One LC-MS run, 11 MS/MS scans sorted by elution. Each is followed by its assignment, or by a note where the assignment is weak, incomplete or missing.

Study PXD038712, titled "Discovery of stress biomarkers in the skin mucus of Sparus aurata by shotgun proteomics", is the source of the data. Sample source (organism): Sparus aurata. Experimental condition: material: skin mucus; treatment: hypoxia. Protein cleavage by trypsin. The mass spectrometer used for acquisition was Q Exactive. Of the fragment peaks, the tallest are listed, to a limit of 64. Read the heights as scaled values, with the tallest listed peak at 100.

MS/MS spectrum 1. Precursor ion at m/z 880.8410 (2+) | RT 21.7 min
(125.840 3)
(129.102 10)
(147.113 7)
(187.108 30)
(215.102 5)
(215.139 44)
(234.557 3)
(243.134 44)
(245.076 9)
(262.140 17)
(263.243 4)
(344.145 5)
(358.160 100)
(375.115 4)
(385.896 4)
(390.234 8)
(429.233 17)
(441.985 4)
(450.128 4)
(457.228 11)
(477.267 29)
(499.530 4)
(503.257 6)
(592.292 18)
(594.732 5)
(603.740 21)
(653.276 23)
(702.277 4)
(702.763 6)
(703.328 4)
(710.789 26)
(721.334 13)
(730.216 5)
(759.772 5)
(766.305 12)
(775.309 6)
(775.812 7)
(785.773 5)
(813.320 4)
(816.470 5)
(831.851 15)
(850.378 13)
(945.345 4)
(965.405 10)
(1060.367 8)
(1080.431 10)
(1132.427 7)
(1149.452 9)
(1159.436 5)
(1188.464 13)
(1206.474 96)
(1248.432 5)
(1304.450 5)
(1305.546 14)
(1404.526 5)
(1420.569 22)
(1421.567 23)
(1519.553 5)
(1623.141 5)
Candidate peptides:
  IEDVGS(+79.97)DDEEDSKDK - 99%
Modified residues: phosphorylation on S6 | Formula: C66H106N17O37P | Error: +0.1 ppm | Observed mass: 1759.667 Da
Marked peaks:
358.160 b3
1206.474 y11-H3PO4
243.134 b2
215.139 a2
187.108 internal DV-CO
477.267 y4
710.789 y13-H3PO4(2+)
653.276 y12-H3PO4(2+)
1421.567 y13-H3PO4 M+1
1420.569 y13-H3PO4
603.740 y11-H3PO4(2+)
592.292 y5
429.233 a4
262.140 y2
831.851 precursor-H3PO4(2+)
1305.546 y12-H3PO4
850.378 y7
721.334 y6
457.228 b4
1080.431 y9
129.102 y1-H2O
965.405 y8
1149.452 y10-H3PO4
245.076 internal ED
390.234 y3
775.812 y14-H3PO4(2+) M+1
147.113 y1
775.309 y14-H3PO4(2+)
215.102 internal DV
1304.450 y11
759.772 y13(2+)
344.145 internal EDV
703.328 y6-H2O
813.320 b8-H3PO4

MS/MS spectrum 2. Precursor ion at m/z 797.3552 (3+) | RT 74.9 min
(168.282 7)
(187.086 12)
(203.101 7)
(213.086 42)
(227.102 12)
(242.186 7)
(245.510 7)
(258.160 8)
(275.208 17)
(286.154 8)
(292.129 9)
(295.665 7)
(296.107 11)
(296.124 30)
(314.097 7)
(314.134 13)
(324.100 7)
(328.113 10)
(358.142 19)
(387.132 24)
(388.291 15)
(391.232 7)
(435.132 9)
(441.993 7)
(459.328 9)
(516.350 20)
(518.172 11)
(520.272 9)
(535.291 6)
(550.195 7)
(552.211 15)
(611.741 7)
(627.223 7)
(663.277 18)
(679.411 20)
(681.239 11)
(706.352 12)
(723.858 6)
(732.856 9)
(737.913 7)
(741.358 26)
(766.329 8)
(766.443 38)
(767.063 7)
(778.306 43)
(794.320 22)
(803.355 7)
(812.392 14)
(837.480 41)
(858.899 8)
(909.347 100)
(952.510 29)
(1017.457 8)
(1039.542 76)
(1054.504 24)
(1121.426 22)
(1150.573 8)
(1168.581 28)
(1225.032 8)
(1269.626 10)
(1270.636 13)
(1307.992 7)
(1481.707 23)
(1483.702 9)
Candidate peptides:
  MPEC(+57.02)YLDPDTESDASYGALKK - 75%
Observed mass: 2389.044 Da
Marked peaks:
909.347 b7
1039.542 y10
778.306 internal PEC(+57.02)YLD
213.086 internal DP
837.480 y8
766.443 y7
296.124 internal PDT-H2O
952.510 y9
1168.581 y11
741.358 y14(2+)
387.132 internal PEC(+57.02)
1481.707 y14
1121.426 b9
794.320 b6
516.350 y5
679.411 y6
358.142 b3
663.277 internal PEC(+57.02)YL
275.208 y2
552.211 internal C(+57.02)YLD
388.291 y3
314.134 internal PDT
1270.636 y12 M+1
227.102 internal PE
518.172 b4
296.107 internal C(+57.02)Y-CO
681.239 b5
1269.626 y12
328.113 internal DPD
520.272 y10(2+)
459.328 y4
292.129 internal YGA
1150.573 y11-H2O
766.329 a6
242.186 internal LK
550.195 internal PEC(+57.02)Y
324.100 internal C(+57.02)Y

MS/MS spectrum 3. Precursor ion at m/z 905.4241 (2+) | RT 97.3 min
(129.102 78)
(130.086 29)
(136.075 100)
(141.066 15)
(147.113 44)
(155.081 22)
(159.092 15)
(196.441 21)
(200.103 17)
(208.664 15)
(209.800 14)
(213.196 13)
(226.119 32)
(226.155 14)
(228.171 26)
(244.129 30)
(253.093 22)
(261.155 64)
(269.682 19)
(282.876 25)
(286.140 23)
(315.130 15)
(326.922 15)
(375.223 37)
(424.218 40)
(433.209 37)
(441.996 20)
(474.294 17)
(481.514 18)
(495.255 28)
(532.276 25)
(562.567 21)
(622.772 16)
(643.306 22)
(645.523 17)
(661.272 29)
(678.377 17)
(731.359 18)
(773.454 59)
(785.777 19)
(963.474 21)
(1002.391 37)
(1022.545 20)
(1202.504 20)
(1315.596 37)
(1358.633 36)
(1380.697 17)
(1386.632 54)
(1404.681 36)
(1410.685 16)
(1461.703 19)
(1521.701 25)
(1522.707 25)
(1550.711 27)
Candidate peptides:
  GGAYGPFNTDVTLAYNK, carrying a sodium ion in place of a proton (+21.982 Da) at an undetermined site - 90%
Species: Sparus aurata | Observed mass: 1808.834 Da
Marked peaks:
136.075 Imm-Y
129.102 y1-H2O
261.155 y2
1386.632 b14
147.113 y1
424.218 y3
1315.596 b13
1002.391 b10
1404.681 y12
1358.633 a14
244.129 y2-NH3
130.086 y1-NH3
495.255 y4
1202.504 b12
1461.703 y13
731.359 y13(2+)

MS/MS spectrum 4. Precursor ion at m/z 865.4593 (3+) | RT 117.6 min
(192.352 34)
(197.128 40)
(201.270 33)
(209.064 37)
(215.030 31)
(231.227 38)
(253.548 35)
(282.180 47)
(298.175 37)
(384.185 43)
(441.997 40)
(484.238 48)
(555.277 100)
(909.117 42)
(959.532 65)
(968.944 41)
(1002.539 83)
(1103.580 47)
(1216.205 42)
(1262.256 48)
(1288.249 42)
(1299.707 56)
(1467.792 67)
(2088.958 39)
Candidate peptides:
  SDPALAPAFSVAPAPVTPSAQIMR(+0.98)AK - 55%
Observed mass: 2593.356 Da
Marked peaks:
555.277 b6
1002.539 y9
1467.792 y14
1299.707 y12
484.238 b5
1103.580 y10
282.180 internal PAL
384.185 internal PSAQ
298.175 internal PVT

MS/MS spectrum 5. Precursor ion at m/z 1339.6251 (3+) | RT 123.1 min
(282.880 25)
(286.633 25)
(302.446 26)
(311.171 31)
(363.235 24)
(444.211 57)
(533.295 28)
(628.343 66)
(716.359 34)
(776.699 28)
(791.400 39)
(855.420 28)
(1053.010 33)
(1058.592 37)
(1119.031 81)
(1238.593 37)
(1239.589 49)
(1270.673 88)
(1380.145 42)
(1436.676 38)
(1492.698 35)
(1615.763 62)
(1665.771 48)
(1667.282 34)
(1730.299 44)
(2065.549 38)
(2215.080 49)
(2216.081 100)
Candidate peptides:
  LSQDLETTEQLC(+57.02)SSLQQGYQEFC(+57.02)PDIQRQGTEVK with an M+1 precursor - 50%
Observed mass: 4015.853 Da (M+1 peak)
Marked peaks:
1270.673 y11
444.211 b4
1665.771 y28(2+)
1730.299 y29(2+)
1058.592 y9
311.171 b3-H2O
533.295 y5

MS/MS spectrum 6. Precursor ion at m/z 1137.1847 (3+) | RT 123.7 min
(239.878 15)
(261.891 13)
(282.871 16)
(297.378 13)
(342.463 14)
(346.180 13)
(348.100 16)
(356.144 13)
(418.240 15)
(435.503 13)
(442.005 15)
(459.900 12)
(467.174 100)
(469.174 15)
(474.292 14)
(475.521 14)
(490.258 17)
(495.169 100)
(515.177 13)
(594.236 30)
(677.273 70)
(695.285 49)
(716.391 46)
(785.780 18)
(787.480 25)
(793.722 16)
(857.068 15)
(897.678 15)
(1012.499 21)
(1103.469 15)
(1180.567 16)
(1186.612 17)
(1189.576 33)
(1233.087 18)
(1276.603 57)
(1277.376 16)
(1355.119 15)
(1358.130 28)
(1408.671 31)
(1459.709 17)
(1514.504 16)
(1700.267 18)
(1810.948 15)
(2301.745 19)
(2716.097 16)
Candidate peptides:
  C(+39.99)FGFVTYSSPEEADAAMAARPHTVDGNAVEVK - 40%
Observed mass: 3408.532 Da
Marked peaks:
467.174 a4
495.169 b4
677.273 b6-H2O
1276.603 y25(2+)
695.285 b6
716.391 y7
1189.576 y23(2+)
1408.671 y27(2+)
594.236 b5
1358.130 y26(2+)
1233.087 y24(2+)
348.100 b3
1180.567 y23-H2O(2+)
474.292 y4
356.144 internal PEE

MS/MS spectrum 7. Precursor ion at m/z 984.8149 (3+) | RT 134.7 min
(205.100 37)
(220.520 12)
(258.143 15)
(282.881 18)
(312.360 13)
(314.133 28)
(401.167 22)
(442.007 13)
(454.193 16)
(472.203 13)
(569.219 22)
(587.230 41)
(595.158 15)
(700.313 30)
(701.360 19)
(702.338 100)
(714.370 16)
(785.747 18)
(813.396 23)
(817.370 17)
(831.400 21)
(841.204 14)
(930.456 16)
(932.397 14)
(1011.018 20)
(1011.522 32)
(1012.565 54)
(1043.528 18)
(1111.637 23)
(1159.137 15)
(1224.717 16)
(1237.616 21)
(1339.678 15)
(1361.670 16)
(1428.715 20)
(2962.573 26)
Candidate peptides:
  TMPTDSADLLLDAQAATGHIIDPTNN(+0.98)QK - 35%
  TMPTDSADLLLDAQAATGHIIDPTN(+0.98)NQK - 20%
  TMPTDSADLLLDAQAATGHIIDPTNNQ(+0.98)K - 5%
Same sequence; the site is what is uncertain.
Observed mass: 2951.423 Da
Marked peaks (best match):
702.338 y6
587.230 internal PTDSAD
205.100 a2
1011.522 y19(2+) M+1
314.133 internal PTD
401.167 internal PTDS
1237.616 y11
831.400 y16-H2O(2+)
1011.018 y19(2+)
1043.528 y9
817.370 y7
930.456 y8
258.143 y2-NH3
932.397 b9
472.203 internal PTDSA

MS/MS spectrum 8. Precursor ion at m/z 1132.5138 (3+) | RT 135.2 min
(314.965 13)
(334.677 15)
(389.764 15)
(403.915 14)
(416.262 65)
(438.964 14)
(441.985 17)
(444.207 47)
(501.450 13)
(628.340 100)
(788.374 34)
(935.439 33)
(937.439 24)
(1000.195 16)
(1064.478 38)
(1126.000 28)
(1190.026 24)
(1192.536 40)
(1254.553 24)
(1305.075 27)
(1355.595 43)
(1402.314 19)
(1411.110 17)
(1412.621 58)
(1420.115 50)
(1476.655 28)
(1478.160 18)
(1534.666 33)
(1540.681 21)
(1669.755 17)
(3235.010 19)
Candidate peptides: unknown
Observed mass: 3394.520 Da

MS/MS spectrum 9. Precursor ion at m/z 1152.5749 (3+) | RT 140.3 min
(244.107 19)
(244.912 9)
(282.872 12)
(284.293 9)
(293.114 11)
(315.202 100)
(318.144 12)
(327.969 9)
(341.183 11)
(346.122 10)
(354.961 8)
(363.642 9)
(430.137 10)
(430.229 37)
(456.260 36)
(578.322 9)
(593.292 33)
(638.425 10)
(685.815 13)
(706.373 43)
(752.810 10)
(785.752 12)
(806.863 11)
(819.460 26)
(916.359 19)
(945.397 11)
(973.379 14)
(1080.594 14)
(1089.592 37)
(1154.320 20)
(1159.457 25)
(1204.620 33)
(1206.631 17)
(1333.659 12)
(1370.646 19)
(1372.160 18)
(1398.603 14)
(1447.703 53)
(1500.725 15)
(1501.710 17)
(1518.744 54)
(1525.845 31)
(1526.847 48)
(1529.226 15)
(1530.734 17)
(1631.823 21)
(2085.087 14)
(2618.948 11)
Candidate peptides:
  LVWGPYGMDSGAHPSGVLIAGGEN(+0.98)GNVILYDPAK - 90%
Modified residues: deamidation on N24 | Formula: C156H235N39O48S | Error: +4.7 ppm | Species: Sparus aurata | Observed mass: 3454.703 Da
Marked peaks:
315.202 y3
1518.744 y15
1447.703 y14
706.373 y6
1089.592 y10
430.229 y4
456.260 b4
1204.620 y11
593.292 y5
819.460 y7
1631.823 y16
244.107 internal WG
1501.710 y15-NH3
1500.725 y30(2+)
1529.226 y31(2+)
2085.087 y21
1333.659 y12
318.144 internal GPY
806.863 b16(2+)
341.183 internal PSGV

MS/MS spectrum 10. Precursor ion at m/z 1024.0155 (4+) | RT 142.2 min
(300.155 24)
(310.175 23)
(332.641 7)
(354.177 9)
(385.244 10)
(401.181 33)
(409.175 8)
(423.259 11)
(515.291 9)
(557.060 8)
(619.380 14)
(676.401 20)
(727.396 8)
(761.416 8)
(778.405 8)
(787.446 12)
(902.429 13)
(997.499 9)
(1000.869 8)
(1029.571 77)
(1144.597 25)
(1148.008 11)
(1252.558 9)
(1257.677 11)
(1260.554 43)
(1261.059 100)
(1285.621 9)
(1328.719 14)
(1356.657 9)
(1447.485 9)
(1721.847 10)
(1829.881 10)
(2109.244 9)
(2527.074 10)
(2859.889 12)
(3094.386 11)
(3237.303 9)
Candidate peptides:
  LADISQVYTQNAEMRPLGC(+57.02)C(+57.02)MILVAIDPQQGPVLYK with an M+1 precursor - 80%
  LADISQVYTQN(+0.98)AEMRPLGC(+57.02)C(+57.02)MILVAIDPQQGPVLYK - 10%
Either deamidation, or the instrument picked a heavier isotope.
Species: Sparus aurata | Observed mass: 4092.033 Da (M+1 peak)
Marked peaks (best match):
1029.571 y9
1144.597 y10
300.155 b3
310.175 y2
676.401 y6
619.380 y5
1328.719 y12
1257.677 y11
423.259 y3
515.291 y9(2+)
354.177 internal PQQ
727.396 b7

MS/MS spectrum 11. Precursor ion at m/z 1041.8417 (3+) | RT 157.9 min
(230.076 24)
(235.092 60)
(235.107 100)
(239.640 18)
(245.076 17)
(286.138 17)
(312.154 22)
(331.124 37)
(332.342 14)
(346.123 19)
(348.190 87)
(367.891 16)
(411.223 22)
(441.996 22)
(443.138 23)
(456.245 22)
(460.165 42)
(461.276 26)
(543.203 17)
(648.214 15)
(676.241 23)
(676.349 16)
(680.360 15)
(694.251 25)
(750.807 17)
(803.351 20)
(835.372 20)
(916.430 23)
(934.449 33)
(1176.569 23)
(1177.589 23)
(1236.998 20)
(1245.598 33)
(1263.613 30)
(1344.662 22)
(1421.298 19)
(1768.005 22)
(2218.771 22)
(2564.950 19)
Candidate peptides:
  SFLLGSDDVLESVLGLGDLADLTVTNDETD - 90%
Modified residues: none | Formula: C134H215N31O54 | Error: +0.1 ppm | Species: Sparus aurata | Observed mass: 3122.503 Da
Marked peaks:
235.107 b2
348.190 b3
235.092 y2
460.165 internal TNDE
331.124 internal TND
934.449 b9
1245.598 b12-H2O
1263.613 b12
461.276 b4
694.251 y6
230.076 internal ND
1176.569 b11
916.430 b9-H2O
676.241 y6-H2O
1344.662 b13-H2O
346.123 y3-H2O
245.076 internal DE
286.138 internal LGD